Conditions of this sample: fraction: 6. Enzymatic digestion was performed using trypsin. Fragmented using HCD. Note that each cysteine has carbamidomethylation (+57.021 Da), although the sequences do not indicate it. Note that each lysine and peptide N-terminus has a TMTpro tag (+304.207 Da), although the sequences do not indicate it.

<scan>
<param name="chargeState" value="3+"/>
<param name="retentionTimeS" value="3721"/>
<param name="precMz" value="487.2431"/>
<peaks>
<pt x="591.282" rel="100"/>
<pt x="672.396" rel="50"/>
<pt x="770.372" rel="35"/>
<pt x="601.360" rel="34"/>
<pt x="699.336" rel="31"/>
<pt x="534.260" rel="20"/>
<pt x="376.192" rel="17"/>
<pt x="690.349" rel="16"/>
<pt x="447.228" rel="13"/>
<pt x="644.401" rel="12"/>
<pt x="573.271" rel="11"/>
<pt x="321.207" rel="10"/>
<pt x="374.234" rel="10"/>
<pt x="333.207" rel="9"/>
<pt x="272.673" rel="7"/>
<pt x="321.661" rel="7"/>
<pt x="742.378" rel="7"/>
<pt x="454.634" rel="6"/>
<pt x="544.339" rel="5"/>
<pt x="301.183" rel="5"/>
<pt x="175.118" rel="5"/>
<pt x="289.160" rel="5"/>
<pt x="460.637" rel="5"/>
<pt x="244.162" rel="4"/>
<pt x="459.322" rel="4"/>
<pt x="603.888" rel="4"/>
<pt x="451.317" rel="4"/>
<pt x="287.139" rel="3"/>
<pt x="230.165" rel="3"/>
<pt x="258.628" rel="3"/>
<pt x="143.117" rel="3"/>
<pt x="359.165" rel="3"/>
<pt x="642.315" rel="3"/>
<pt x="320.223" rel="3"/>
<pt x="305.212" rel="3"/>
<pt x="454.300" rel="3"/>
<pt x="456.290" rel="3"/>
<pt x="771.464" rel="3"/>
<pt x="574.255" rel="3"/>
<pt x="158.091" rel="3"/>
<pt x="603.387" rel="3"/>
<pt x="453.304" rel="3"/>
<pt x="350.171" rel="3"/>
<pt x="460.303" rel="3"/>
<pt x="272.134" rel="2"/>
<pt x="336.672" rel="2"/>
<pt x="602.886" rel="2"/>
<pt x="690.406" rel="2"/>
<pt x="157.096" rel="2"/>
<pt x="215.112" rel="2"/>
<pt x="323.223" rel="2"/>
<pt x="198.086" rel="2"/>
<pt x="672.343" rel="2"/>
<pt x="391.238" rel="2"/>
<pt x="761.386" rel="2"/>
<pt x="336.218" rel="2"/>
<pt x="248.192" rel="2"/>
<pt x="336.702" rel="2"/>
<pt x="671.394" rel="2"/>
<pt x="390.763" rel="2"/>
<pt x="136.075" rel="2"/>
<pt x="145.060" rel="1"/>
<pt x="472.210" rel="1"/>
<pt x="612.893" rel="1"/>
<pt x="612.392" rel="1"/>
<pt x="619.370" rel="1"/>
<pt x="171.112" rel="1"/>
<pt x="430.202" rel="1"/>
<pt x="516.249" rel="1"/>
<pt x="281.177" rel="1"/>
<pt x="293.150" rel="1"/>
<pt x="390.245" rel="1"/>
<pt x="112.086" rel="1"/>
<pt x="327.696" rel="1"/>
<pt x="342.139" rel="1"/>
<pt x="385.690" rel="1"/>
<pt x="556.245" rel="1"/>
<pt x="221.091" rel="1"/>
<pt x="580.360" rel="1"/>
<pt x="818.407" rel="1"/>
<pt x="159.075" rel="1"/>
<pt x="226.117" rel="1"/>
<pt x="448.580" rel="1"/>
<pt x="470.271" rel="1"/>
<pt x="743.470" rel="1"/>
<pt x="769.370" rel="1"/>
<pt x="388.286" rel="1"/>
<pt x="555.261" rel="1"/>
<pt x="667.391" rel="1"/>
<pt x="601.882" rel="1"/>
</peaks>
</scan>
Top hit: S[Phospho]LGGAVGSASGGR (prob. 0.99)
Elemental formula: C50[13C]7H100N17[15N]2O23P
Calculated mass: 1458.7153 Da
Precursor error: -5.3 ppm
Intensity explained: 72%
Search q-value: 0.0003
Annotated peaks: 112.086 imm(R-NH3), 143.117 internal-LG-CO, 145.060 internal-GS, 157.096 internal-VG, 158.091 y1-NH3, 159.075 internal-SA, 171.112 internal-LG, 175.118 y1, 215.112 y2-NH3, 258.628 y6-H2O++, 272.134 y3-NH3, 287.139 y7-H2O++, 289.160 y3, 305.212 cleaved tag, 336.672 y8-H2O++, 359.165 y4-NH3, 376.192 y4, 430.202 y5-NH3, 447.228 y5, 472.210 b1, 516.249 y6-H2O, 534.260 y6, 544.339 b3-H3PO4, 573.271 y7-H2O, 574.255 y7-NH3, 591.282 y7, 601.360 b4-H3PO4, 642.315 b3, 672.343 y8-H2O, 672.396 b5-H3PO4, 690.349 y8, 699.336 b4, 742.378 a5, 761.386 y9, 770.372 b5, 771.464 b6-H3PO4, 818.407 y10